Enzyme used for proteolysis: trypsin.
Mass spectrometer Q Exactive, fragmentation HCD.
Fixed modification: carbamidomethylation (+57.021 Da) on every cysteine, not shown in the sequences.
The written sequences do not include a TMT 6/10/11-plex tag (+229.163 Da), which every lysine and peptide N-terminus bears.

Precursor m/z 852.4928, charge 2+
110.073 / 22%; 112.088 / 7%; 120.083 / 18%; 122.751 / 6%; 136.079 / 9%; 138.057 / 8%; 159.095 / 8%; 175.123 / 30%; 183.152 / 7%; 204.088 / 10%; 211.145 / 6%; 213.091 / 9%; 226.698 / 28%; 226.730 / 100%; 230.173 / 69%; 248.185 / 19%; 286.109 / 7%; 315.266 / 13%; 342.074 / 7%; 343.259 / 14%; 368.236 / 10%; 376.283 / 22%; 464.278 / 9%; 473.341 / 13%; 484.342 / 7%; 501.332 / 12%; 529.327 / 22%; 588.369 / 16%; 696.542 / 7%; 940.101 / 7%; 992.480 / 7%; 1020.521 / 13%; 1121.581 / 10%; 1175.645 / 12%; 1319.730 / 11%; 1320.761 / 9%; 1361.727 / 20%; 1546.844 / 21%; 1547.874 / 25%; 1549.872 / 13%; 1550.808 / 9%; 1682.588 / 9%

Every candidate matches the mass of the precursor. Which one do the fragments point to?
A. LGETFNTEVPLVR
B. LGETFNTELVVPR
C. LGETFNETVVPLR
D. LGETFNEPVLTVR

Best fit: C
Matches (b and y ions) = 8 for A, 7 for B, 10 for C and 7 for D.

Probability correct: 0.99
Peak labels: 112.088 (imm R-NH3), 120.083 (imm F), 175.123 (y1), 230.173 (intact tag), 315.266 (a1), 343.259 (b1), 368.236 (y3-NH3), 464.278 (y8(2+)), 484.342 (y4), 501.332 (a3), 529.327 (b3), 1020.521 (b7), 1121.581 (b8), 1175.645 (y10), 1319.730 (b10), 1361.727 (y12)